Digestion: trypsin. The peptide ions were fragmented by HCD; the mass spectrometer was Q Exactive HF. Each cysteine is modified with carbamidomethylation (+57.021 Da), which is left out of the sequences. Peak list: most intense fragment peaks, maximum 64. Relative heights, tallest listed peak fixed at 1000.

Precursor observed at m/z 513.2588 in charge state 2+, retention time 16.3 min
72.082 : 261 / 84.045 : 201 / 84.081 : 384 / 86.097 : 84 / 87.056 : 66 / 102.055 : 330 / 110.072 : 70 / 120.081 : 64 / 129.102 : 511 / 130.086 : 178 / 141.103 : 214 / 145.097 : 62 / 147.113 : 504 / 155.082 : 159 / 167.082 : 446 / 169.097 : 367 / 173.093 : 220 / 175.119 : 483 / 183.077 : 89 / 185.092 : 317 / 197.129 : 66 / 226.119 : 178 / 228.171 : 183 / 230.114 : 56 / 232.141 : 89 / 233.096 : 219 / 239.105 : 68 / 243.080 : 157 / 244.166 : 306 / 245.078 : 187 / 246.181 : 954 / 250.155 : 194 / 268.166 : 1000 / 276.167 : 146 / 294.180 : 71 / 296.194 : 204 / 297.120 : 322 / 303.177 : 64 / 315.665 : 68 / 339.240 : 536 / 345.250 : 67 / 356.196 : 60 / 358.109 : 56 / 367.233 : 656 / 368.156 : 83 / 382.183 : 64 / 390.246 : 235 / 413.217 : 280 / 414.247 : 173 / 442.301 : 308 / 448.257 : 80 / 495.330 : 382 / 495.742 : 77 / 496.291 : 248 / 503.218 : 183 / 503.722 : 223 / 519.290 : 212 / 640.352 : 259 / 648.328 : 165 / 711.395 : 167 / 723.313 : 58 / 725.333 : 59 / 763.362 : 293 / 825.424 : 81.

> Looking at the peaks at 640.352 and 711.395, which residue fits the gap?
The peaks are 71.043 apart, matching alanine (A) with residue mass 71.037.

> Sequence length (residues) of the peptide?
Number of residues: 9.

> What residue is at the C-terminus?
Arginine, i.e. R.

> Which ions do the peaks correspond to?
ion	m/z
y1 +R	175.119
y2 +T	276.167
y3 +H	413.217
y5 +QV	640.352
y6 +A	711.395
y6++	356.196
y7 +N	825.424
b2-H2O	183.077
b3-H2O	297.120
b4-H2O	368.156
a1	102.055
a2	173.093
imm. V	72.082
imm. E-H2O	84.045
imm. N	87.056
imm. H	110.072

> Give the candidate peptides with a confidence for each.
EANAQVHTR
Certainty: 99%

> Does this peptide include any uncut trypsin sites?
None.

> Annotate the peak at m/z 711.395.
For m/z 711.395, the assignment is y6: the last 6 residues (AQVHTR), charge 1+.

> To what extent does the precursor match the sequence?
Using the theoretical m/z of 513.2598, one obtains an error of -1.9 ppm.